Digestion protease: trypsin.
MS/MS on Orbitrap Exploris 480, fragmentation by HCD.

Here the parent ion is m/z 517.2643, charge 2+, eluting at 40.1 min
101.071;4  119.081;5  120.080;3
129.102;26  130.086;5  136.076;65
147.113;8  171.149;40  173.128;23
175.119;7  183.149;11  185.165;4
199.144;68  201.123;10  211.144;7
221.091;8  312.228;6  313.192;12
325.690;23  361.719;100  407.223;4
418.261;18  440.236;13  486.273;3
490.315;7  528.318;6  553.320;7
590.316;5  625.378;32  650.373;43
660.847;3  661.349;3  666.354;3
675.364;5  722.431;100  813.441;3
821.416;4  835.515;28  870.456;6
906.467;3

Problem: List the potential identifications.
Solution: YGYPIGHAR
Est. probability: 99%

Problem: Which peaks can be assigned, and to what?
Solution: 136.08 imm. Y | 175.12 y1 | 221.09 b2 | 325.69 y6²⁺ | 407.22 y7²⁺ | 440.24 y4 | 553.32 y5 | 650.37 y6 | 813.44 y7 | 870.46 y8
Looks chimeric with: VVLPPQKPR (2+), giving 199.14 b2 | 312.23 b3 | 625.38 y5 | 722.43 y6 | 835.52 y7